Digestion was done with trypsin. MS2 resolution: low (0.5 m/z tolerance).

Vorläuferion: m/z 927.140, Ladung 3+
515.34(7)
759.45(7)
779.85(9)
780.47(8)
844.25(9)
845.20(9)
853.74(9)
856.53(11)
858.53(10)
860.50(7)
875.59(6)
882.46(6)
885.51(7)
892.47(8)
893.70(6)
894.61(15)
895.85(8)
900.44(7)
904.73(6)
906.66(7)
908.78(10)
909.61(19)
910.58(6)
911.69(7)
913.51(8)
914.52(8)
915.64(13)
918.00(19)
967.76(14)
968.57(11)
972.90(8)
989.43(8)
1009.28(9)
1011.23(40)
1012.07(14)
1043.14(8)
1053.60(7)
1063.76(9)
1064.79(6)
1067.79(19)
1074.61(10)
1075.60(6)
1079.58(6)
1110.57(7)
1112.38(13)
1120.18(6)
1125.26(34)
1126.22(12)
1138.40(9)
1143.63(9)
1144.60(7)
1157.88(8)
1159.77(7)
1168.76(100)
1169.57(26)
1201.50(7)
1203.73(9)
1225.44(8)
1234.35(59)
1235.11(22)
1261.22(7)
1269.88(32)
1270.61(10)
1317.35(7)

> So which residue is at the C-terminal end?
K, that is, lysine.

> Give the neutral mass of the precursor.
The expression (m/z − 1.00728) × 3 evaluates to 2778.398 Da.

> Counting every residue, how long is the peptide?
A total of 26 residues.

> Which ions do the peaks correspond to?
856.53 is y8; 1074.61 is y10; 967.76 is y17++; 1011.23 is y18++; 1067.79 is y19++; 1125.26 is y20++; 1168.76 is y21++; 1234.35 is y22++; 1269.88 is y23++; 759.45 is b8; 853.74 is b16++; 1203.73 is b23++; 844.25 is y15++ or b16-H2O++; 918.00 is y16++ or b17-H2O++; 1075.60 is y10 13C

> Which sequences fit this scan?
AGLAMSDISVFEFHEAFAGQILANLK [99%]

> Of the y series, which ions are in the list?
y8, y10, y17, y18, y19, y20, y21, y22 and y23.